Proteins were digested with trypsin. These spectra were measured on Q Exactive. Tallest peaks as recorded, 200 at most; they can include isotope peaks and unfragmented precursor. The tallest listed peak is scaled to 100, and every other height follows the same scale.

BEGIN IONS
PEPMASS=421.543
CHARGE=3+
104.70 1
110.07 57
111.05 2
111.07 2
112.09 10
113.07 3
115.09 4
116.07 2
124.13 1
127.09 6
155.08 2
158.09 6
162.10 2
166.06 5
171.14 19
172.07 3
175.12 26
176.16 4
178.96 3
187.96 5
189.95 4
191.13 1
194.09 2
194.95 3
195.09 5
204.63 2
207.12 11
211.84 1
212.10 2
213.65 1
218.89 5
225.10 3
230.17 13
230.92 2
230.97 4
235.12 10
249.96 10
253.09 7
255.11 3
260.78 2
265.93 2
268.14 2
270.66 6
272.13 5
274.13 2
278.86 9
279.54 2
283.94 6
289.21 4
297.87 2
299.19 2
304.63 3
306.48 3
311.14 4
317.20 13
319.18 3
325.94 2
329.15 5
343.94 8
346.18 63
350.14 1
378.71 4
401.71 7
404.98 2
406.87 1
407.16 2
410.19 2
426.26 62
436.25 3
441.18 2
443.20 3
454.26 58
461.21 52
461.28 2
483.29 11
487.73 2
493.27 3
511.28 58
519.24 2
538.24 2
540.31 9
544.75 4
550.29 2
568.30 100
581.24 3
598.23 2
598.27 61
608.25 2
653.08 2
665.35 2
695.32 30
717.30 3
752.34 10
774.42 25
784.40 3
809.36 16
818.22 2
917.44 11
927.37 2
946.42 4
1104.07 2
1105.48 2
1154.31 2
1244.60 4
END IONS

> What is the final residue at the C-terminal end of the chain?
R = arginine.

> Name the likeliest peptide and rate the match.
[+229.1629]-SHGGPHDGNR
Estimated confidence: 99%

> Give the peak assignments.
110.07 → imm(H)
111.07 → imm(H) isotope
112.09 → imm(R-NH3)
127.09 → GP-CO internal
155.08 → GP internal
158.09 → y1-NH3
172.07 → GN internal
175.12 → y1
195.09 → HG internal
207.12 → PH-CO internal
212.10 → GGP internal
225.10 → HD-CO internal
230.17 → intact tag
235.12 → PH internal
253.09 → HD internal
272.13 → y2-NH3
289.21 → a1
317.20 → b1
329.15 → y3-NH3
346.18 → y3
350.14 → PHD internal
401.71 → b6 2+
407.16 → GPHD internal
426.26 → a2
436.25 → b2-H2O
443.20 → y4-H2O
454.26 → b2
461.21 → y4
483.29 → a3
487.73 → b8 2+
493.27 → b3-H2O
511.28 → b3
540.31 → a4
544.75 → b9 2+
550.29 → b4-H2O
568.30 → b4
581.24 → y5-NH3
598.27 → y5
665.35 → b5
695.32 → y6
752.34 → y7
784.40 → b6-H2O
809.36 → y8
917.44 → b7
946.42 → y9

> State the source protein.
Peptidase metallopeptidase domain-containing protein (NEMVEDRAFT_v1g82725, A7RIQ1), residues 122 to 131.

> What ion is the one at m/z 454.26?
Ion: b2. m/z: 454.26. Corresponds to the first 2 residues (SH), charge 1+.

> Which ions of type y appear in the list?
y1, y3, y4, y5, y6, y7, y8 and y9.

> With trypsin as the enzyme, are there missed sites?
No missed sites.